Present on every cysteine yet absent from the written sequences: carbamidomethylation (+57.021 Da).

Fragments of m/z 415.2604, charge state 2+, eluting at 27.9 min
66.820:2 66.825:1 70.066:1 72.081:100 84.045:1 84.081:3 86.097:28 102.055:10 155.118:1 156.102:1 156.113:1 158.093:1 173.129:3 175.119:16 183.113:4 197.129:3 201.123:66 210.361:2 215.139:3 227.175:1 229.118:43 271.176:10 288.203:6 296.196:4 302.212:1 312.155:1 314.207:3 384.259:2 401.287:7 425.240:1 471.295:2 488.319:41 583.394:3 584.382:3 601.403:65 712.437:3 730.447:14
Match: VEISIIR
Probability correct: 0.99
Runners-up: n/a
Calculated mass: 828.5069 Da
Mass error: -0.8 ppm
Cleavages seen: 6 of 6
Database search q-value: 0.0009
Precursor neutral mass: 828.506 Da
Fragment ions: 72.08 imm V | 201.12 a2 | 601.40 y5 | 229.12 b2 | 488.32 y4 | 86.10 imm L/I | 175.12 y1 | 730.45 y6 | 102.06 imm E | 271.18 y2-17 | 401.29 y3 | 288.20 y2 | 584.38 y5-17 | 583.39 y5-18 | 712.44 y6-18 | 314.21 a3 | 471.30 y4-17 | 384.26 y3-17 | 227.18 internal II | 158.09 y1-17 | 84.05 imm E-18

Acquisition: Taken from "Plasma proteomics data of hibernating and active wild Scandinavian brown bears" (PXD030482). Species of origin: Ursus arctos arctos. Experimental condition: material: blood plasma (EDTA); extract: 50K MWCO filter permeate. Digestion of the proteins employed trypsin. How were the spectra acquired? On Q Exactive HF, using HCD.